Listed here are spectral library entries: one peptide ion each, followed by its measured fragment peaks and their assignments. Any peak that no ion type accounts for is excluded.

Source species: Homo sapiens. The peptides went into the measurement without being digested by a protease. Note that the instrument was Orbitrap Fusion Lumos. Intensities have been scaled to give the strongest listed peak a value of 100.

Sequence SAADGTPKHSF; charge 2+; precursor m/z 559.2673
m/z 120.081 | intensity 51 | assignment Imm-F
m/z 131.081 | intensity 78 | assignment a2
m/z 159.076 | intensity 100 | assignment b2
m/z 226.154 | intensity 22 | assignment internal PK
m/z 253.119 | intensity 17 | assignment y2
m/z 345.140 | intensity 27 | assignment b4
m/z 390.175 | intensity 62 | assignment y3
m/z 476.727 | intensity 19 | assignment b10++
m/z 485.198 | intensity 18 | assignment b6-H2O
m/z 550.263 | intensity 24 | assignment precursor-H2O++
m/z 615.323 | intensity 98 | assignment y5
m/z 773.395 | intensity 26 | assignment y7
m/z 959.459 | intensity 90 | assignment y9
P(correct): 99%

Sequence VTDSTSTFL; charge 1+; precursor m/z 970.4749
m/z 201.123 | intensity 15 | assignment b2
m/z 403.183 | intensity 22 | assignment b4
m/z 476.232 | intensity 17 | assignment a5
m/z 486.218 | intensity 83 | assignment b5-H2O
m/z 504.229 | intensity 54 | assignment b5
m/z 568.292 | intensity 21 | assignment y5
m/z 573.251 | intensity 64 | assignment b6-H2O
m/z 591.260 | intensity 18 | assignment b6
m/z 674.296 | intensity 100 | assignment b7-H2O
m/z 692.311 | intensity 26 | assignment b7
m/z 811.381 | intensity 29 | assignment a8
m/z 821.369 | intensity 96 | assignment b8-H2O
m/z 839.378 | intensity 73 | assignment b8
P(correct): 99%

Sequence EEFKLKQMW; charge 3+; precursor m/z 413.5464
m/z 101.071 | intensity 3 | assignment Imm-Q
m/z 102.055 | intensity 4 | assignment a1
m/z 104.053 | intensity 8 | assignment Imm-M
m/z 120.081 | intensity 50 | assignment Imm-F
m/z 159.091 | intensity 70 | assignment Imm-W
m/z 187.086 | intensity 5 | assignment y1-H2O
m/z 205.097 | intensity 51 | assignment y1
m/z 231.097 | intensity 8 | assignment a2
m/z 241.081 | intensity 19 | assignment b2-H2O
m/z 259.092 | intensity 4 | assignment b2
m/z 336.137 | intensity 5 | assignment y2
m/z 370.245 | intensity 7 | assignment internal LKQ
m/z 370.281 | intensity 3 | assignment internal KLK
m/z 389.254 | intensity 3 | assignment internal FKL
m/z 501.285 | intensity 7 | assignment internal LKQM
m/z 516.241 | intensity 6 | assignment b4-H2O
m/z 592.290 | intensity 5 | assignment y4
m/z 629.328 | intensity 47 | assignment b5-H2O
m/z 705.374 | intensity 10 | assignment y5
m/z 757.423 | intensity 43 | assignment b6-H2O
m/z 833.466 | intensity 3 | assignment y6
m/z 885.483 | intensity 100 | assignment b7-H2O
m/z 1016.519 | intensity 24 | assignment b8-H2O
P(correct): 99%

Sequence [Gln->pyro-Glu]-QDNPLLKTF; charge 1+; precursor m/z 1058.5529
m/z 120.080 | intensity 3 | assignment Imm-F
m/z 183.148 | intensity 9 | assignment internal PL-CO
m/z 211.143 | intensity 6 | assignment internal PL
m/z 230.150 | intensity 3 | assignment internal KT
m/z 242.185 | intensity 9 | assignment internal LK
m/z 324.228 | intensity 5 | assignment internal PLL
m/z 325.187 | intensity 3 | assignment internal NPL
m/z 341.108 | intensity 73 | assignment b3
m/z 377.218 | intensity 4 | assignment y3-H2O
m/z 395.227 | intensity 17 | assignment y3
m/z 410.166 | intensity 58 | assignment a4
m/z 438.160 | intensity 100 | assignment b4
m/z 508.315 | intensity 6 | assignment y4
m/z 523.249 | intensity 51 | assignment a5
m/z 534.217 | intensity 7 | assignment b5-NH3
m/z 551.245 | intensity 26 | assignment b5
m/z 664.327 | intensity 4 | assignment b6
m/z 893.468 | intensity 10 | assignment b8
P(correct): 99%